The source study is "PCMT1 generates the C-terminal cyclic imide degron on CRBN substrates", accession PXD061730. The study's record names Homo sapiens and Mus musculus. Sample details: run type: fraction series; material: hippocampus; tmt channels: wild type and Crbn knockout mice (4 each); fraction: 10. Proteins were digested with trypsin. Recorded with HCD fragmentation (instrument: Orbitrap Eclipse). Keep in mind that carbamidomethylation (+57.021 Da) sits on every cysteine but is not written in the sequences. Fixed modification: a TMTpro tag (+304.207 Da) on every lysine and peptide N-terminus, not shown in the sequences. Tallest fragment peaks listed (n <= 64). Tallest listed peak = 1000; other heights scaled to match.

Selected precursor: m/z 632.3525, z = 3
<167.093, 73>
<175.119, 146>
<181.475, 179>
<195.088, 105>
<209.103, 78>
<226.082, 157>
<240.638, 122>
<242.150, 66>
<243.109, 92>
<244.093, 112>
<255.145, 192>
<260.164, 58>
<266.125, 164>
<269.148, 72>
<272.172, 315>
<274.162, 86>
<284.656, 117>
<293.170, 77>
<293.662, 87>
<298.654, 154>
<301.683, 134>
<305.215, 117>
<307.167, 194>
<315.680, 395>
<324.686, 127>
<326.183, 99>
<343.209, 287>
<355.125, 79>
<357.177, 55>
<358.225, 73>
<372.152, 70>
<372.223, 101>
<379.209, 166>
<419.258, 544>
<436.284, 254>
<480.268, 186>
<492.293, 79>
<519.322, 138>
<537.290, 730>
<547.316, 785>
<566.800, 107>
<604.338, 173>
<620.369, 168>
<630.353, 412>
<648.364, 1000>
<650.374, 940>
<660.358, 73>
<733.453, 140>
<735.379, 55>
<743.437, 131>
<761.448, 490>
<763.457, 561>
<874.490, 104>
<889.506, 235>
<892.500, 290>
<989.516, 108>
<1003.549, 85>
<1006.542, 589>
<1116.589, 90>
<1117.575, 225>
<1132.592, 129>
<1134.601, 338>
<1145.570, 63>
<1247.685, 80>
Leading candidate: NQTLQNEILGHAPR (very high, 99%)
Modified residues: only the fixed ones | Elemental formula: C75[13C]7H136N24[15N]2O25 | Monoisotopic mass: 1894.0345 Da | Mass error: +0.6 ppm | Intensity explained: 80% | Protein match: Spectrin beta chain, erythrocytic (Sptb, P15508) | Position in protein: 1512-1525 | Species: Mus musculus | Precursor neutral mass: 1894.036 Da | Residues the ladder does not order: none
Peak annotations:
- internal-GH-CO, 167.093
- y1, 175.119
- internal-GH, 195.088
- internal-HA, 209.103
- internal-NE-H2O, 226.082
- y4^2, 240.638
- internal-LQ, 242.150
- internal-QN, 243.109
- internal-NE, 244.093
- y2-NH3, 255.145
- internal-GHA, 266.125
- y5^2, 269.148
- y2, 272.172
- tag ion, 305.215
- y3-NH3, 326.183
- y3, 343.209
- internal-NEI, 357.177
- internal-QNE, 372.152
- internal-LGHA, 379.209
- b1, 419.258
- y4, 480.268
- a2, 519.322
- y5, 537.290
- b2, 547.316
- a3, 620.369
- b3-H2O, 630.353
- b3, 648.364
- y6, 650.374
- a4, 733.453
- b4-H2O, 743.437
- b4, 761.448
- y7, 763.457
- y8-H2O, 874.490
- b5, 889.506
- y8, 892.500
- y9-NH3, 989.516
- b6, 1003.549
- y9, 1006.542
- y10-H2O, 1116.589
- y10-NH3, 1117.575
- b7, 1132.592
- y10, 1134.601
- y11, 1247.685